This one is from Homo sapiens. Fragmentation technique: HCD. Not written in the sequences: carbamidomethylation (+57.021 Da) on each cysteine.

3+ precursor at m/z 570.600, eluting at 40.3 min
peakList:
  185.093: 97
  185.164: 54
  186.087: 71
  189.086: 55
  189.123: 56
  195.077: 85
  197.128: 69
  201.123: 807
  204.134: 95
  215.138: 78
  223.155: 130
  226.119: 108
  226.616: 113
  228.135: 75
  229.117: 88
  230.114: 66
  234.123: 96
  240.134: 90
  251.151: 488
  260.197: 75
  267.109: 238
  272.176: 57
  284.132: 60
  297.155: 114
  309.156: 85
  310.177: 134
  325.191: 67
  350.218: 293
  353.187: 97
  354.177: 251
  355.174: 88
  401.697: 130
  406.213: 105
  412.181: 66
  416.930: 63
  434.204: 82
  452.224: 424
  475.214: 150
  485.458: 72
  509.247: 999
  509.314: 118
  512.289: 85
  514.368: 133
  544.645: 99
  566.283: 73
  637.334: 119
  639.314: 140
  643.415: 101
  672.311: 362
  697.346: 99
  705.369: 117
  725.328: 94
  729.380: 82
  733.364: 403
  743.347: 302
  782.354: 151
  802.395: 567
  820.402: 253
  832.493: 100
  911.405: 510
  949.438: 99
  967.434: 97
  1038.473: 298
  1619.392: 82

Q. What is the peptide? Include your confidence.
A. IHVYGYSM(ox)AYGPAQH (almost certain, 99%)

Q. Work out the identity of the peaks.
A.
- y5, 509.25
- b7-H2O, 802.40
- b2, 251.15
- y4, 452.22
- b6, 733.36
- y6, 672.31
- y7, 743.35
- b9, 1038.47
- b3, 350.22
- b7, 820.40
- internal GPAQ, 354.18
- y2-NH3, 267.11
- b8-H2O^2, 475.21
- b7-H2O^2, 401.70
- a2, 223.16
- a6, 705.37
- internal PAQ, 297.16
- y4^2, 226.62
- internal GPA, 226.12
- b8, 967.43
- y3, 355.17
- y2, 284.13

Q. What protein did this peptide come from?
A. 14 kDa phosphohistidine phosphatase (PHPT1, Q9NRX4), residues 88 to 102.